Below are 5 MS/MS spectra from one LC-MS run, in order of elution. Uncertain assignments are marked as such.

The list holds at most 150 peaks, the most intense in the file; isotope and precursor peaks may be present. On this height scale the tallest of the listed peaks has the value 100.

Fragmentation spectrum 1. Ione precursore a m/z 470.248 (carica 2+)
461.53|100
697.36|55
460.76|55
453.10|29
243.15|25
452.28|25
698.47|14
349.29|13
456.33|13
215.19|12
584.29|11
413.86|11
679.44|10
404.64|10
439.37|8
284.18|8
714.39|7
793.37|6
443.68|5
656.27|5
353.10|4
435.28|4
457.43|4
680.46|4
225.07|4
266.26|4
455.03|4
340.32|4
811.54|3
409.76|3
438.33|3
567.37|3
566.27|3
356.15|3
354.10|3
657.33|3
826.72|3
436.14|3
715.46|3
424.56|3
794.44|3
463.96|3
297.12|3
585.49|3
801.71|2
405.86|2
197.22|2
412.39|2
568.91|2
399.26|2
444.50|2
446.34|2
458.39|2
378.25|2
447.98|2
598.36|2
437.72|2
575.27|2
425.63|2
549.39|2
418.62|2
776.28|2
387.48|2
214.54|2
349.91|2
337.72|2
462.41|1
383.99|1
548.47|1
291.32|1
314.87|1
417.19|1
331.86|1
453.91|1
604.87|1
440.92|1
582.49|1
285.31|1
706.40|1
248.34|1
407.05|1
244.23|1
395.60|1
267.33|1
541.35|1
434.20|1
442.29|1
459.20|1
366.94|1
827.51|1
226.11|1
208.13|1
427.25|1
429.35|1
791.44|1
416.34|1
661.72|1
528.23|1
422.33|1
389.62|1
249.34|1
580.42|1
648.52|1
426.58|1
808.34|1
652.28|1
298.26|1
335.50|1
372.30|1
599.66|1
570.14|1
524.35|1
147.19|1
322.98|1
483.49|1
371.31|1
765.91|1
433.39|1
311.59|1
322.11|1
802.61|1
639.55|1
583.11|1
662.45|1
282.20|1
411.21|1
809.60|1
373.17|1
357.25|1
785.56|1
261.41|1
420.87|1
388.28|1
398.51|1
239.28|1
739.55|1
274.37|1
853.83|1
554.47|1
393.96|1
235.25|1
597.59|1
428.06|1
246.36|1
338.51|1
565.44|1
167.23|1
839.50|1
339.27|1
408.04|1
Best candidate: IELQGDHK
Match confidence: 99%
Theoretical neutral mass: 938.4821 Da
Cleavages seen: 6 of 7
Precursor neutral mass: 938.481 Da
Assignments:
ion	m/z
a2	215.19
b2-18	225.07
b2	243.15
y2-18	266.26
y2	284.18
y6(2+)	349.29
b3	356.15
b3 13C	357.25
y3	399.26
y7-18(2+)	404.64
y7(2+)	413.86
y4 or a4	456.33
p-18(2+)	461.53
y5-18	566.27
y5	584.29
b6	656.27
y6-18	679.44
y6-18 13C	680.46
y6	697.36
y6 13C	698.47
b7	793.37
b7 13C	794.44

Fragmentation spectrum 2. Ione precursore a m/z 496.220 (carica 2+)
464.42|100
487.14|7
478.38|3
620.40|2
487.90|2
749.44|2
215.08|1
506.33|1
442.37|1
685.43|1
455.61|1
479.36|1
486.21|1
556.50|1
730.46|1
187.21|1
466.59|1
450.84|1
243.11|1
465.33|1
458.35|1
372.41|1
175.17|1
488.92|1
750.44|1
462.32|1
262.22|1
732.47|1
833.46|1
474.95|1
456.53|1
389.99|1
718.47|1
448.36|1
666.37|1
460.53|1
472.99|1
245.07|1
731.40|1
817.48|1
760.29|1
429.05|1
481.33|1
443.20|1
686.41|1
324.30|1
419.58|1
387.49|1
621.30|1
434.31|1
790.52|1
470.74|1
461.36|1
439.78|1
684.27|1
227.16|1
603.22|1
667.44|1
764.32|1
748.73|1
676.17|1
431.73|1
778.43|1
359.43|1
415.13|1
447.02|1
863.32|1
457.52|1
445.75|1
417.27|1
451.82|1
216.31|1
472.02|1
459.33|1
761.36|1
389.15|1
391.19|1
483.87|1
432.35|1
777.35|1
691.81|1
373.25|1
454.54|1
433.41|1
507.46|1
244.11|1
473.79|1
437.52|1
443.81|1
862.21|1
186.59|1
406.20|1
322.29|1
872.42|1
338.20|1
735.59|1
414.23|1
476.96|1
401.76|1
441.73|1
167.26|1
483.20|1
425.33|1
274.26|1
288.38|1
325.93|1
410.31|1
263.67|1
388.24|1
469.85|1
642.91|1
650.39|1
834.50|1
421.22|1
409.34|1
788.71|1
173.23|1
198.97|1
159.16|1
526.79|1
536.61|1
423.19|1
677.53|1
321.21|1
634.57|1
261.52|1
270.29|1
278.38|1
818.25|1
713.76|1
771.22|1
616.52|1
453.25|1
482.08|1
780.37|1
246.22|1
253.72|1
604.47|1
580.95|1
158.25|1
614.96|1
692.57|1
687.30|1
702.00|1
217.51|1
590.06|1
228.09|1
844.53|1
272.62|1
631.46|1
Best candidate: TGDDDEALR
Match confidence: 60%
Precursor neutral mass: 990.425 Da
Assignments: -

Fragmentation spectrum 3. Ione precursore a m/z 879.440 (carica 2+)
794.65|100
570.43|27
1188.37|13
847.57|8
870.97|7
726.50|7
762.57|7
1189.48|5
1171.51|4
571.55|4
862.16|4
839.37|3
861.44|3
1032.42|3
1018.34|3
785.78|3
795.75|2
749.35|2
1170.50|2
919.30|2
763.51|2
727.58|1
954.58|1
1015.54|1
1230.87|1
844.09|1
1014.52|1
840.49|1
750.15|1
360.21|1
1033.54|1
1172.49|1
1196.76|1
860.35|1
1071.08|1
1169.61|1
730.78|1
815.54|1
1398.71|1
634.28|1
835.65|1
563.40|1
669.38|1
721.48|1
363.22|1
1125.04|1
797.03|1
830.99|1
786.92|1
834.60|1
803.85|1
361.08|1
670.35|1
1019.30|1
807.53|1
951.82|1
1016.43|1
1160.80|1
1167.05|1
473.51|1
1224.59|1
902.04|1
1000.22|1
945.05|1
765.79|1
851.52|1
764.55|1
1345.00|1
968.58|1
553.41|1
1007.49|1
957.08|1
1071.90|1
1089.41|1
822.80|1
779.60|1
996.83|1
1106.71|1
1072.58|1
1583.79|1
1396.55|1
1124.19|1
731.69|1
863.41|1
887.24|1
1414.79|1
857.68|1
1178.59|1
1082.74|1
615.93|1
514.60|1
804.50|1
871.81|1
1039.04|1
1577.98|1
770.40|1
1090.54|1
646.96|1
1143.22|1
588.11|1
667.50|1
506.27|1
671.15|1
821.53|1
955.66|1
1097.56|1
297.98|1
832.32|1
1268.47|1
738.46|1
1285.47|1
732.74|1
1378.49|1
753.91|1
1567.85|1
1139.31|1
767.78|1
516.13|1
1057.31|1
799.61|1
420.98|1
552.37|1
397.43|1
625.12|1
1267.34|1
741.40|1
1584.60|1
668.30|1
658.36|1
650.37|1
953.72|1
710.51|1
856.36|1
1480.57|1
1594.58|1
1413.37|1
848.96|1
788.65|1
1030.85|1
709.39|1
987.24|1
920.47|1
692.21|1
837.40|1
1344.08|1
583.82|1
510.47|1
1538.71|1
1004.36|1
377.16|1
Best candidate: GIPM[Oxidation]M[Oxidation]NQDIGVPLGQR
Match confidence: 90%
Theoretical neutral mass: 1756.8600 Da
Cleavages seen: 4 of 15
Precursor neutral mass: 1756.865 Da
Assignments:
ion	m/z
y5	570.43
y5 13C	571.55
y7	726.50
y7 13C	727.58
y14(2+)	794.65
y8	839.37
y8 13C	840.49
b9	1032.42
b9 13C	1033.54
b11-17	1171.51
b11-17 13C	1172.49
b11	1188.37
b11 13C	1189.48

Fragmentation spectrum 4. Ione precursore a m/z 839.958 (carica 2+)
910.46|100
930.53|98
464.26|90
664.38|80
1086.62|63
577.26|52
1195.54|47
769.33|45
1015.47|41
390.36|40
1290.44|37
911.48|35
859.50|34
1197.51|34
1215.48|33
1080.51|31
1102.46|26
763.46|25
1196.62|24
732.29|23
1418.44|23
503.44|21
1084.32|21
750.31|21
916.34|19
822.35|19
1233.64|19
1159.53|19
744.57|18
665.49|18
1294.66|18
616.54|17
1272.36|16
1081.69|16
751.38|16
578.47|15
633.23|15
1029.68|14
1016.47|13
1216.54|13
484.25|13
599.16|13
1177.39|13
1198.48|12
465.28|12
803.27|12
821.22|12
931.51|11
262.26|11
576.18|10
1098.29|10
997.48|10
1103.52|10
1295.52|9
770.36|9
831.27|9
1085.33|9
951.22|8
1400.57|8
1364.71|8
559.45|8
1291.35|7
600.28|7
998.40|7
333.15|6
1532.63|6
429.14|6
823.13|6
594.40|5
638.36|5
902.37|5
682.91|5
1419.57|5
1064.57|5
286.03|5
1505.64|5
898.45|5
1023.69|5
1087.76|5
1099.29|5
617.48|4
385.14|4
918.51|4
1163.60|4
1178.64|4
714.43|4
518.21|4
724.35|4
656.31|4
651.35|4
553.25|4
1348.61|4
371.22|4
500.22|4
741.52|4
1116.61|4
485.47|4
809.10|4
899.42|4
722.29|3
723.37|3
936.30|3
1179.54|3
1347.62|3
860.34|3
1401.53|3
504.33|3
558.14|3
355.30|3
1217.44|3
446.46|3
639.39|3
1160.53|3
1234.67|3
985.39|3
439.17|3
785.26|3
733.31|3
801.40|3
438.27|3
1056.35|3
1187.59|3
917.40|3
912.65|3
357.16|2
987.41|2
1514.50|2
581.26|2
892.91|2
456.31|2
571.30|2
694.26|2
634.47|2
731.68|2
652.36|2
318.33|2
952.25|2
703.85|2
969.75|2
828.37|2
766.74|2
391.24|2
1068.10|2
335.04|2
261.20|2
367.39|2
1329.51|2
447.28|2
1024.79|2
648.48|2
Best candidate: IGDVVDGIFVSLPGYK
Match confidence: 99%
Theoretical neutral mass: 1677.8978 Da
Cleavages seen: 11 of 15
Precursor neutral mass: 1677.901 Da
Assignments:
ion	m/z
b3	286.03
a4	357.16
b4	385.14
y4	464.26
y4 13C	465.28
b5	484.25
a6	571.30
y5	577.26
b6-18	581.26
b6	599.16
b7	656.31
y6	664.38
y6 13C	665.49
y7	763.46
b8	769.33
b8 13C	770.36
b9-18	898.45
b9-18 13C	899.42
y8	910.46
y8 13C	911.48
b9	916.34
b9 13C	917.40
b10-18	997.48
b10-18 13C	998.40
b10	1015.47
b10 13C	1016.47
y10	1080.51
y10 13C	1081.69
b11	1102.46
b11 13C	1103.52
a12	1187.59
y11	1195.54
y11 13C	1196.62
b12-18	1197.51
b12-18 13C	1198.48
b12	1215.48
b12 13C	1216.54
y12	1294.66
y12 13C	1295.52
b15	1532.63

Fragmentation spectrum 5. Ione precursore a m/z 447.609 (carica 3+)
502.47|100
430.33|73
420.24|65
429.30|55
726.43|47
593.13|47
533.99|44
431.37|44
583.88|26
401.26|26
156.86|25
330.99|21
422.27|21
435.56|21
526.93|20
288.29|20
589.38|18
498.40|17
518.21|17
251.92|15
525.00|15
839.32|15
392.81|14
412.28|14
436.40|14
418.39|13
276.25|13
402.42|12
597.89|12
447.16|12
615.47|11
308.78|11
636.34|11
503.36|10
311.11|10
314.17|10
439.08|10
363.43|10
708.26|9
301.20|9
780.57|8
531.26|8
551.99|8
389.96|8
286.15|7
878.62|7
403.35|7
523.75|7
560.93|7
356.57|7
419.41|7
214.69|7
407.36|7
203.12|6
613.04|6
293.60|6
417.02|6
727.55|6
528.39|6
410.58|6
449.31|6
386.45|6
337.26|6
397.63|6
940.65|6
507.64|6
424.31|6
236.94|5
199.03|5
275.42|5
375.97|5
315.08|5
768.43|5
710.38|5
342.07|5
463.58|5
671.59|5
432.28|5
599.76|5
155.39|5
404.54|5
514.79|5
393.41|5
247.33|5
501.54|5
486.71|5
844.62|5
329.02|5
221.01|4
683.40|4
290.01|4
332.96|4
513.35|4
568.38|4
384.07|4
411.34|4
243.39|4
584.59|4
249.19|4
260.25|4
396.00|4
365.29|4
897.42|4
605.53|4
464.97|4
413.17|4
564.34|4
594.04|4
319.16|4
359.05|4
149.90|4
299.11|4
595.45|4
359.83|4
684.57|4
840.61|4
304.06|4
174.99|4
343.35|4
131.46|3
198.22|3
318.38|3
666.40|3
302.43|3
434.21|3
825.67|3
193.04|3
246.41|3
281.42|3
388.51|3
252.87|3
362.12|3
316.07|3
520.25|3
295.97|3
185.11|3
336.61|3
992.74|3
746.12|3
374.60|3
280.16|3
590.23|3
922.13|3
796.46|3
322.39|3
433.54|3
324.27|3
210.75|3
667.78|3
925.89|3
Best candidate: GVEIVDIITLLR
Match confidence: 99%
Theoretical neutral mass: 1339.8075 Da
Cleavages seen: 7 of 11
Precursor neutral mass: 1339.805 Da
Assignments:
ion	m/z
y4(2+)	251.92
b3	286.15
y2	288.29
y3	401.26
b8(2+)	420.24
y7(2+)	422.27
b5	498.40
y4	502.47
y4 13C	503.36
b11(2+) or y10-18(2+)	583.88
y10(2+)	593.13
y5	615.47
b7	726.43
b7 13C	727.55
b8	839.32
b9	940.65

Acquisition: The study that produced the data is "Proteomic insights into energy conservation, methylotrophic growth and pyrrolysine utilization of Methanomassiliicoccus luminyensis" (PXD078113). Sample species: Methanomassiliicoccus luminyensis B10. The study compares the proteome of the hydrogen-dependent methylotrophic methanogen Methanomassiliicoccus luminyensis grown on different methyl substrates (methanol, methanol plus acetate, methanol plus trimethylamine, trimethylamine alone) in triplicate cultures. It examines methyltransferases, energy conservation complexes and pyrrolysine utilization, including amber codon readthrough. Cells harvested in early exponential phase, lysed by sonication in TE buffer; 20 µg protein separated by SDS-PAGE, in-gel tryptic digestion; Easy-nLC II with C18 column, 100 min gradient; LTQ-Orbitrap, full scan 30,000 resolution, top-5 CID in ion trap. Recorded for this sample: strain: B10 (DSM 25720); material: cell pellet; medium: Mpt1 medium with 16.7 mM trimethylamine; setting: anoxic batch culture, H2/CO2 80:20, 37 °C, dark; time: early exponential growth phase; extract: whole-cell protein, SDS-PAGE in-gel digest. Digestion: trypsin. Instrument and fragmentation method: LTQ Orbitrap, CID. Fragments were measured at unit resolution, so match them within 0.5 m/z.